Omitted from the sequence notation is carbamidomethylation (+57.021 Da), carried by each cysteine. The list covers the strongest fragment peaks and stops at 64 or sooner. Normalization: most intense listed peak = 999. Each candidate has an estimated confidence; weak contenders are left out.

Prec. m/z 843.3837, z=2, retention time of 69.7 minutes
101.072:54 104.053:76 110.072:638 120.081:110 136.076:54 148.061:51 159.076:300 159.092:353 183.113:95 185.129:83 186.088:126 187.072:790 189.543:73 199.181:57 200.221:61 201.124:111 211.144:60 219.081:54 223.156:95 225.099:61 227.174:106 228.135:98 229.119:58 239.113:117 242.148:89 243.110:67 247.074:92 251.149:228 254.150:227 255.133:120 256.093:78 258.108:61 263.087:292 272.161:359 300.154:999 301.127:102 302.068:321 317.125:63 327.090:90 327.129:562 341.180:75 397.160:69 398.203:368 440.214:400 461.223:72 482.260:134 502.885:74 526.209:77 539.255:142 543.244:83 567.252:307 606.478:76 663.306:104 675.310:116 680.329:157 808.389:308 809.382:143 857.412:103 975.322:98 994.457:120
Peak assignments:
mz,ion
148.061,y1+ +E
263.087,y2+ +D
239.113,b2+ +HT
567.252,b5+ +DNV
680.329,b6+ +I
808.389,b7+ +Q
994.457,b8+ +W
663.306,b6-NH3+
539.255,a5+
317.125,internal NAM
101.072,immonium Q
104.053,immonium M
110.072,immonium H
159.092,immonium W
Best candidate: HTDNVIQWLNAMDE
Certainty: confident, 99%
Monoisotopic mass: 1684.7515 Da; Precursor mass error: +0.8 ppm; Explained intensity: 27%; Cleavages seen: 7 of 13; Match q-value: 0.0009; Peptide ends: one end was not made by the enzyme; Stretches of unproven order: H1-T2, D3-V5, L9-M12

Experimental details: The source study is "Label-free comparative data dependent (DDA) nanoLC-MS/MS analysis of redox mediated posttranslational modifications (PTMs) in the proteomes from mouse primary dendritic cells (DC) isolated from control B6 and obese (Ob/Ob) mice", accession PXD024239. The sample material stems from Mus musculus. Splenic dendritic cells (Flt3-L expanded) lysed; reduced (TCEP), alkylated (iodoacetamide), digested with Lys-C, trypsin and Glu-C; C18 desalted. Easy nLC 1000, 120 min gradient, Q Exactive HF positive DDA top15 HCD; technical duplicates. Peptides were produced with trypsin as the protease. MS/MS acquired on Q Exactive HF.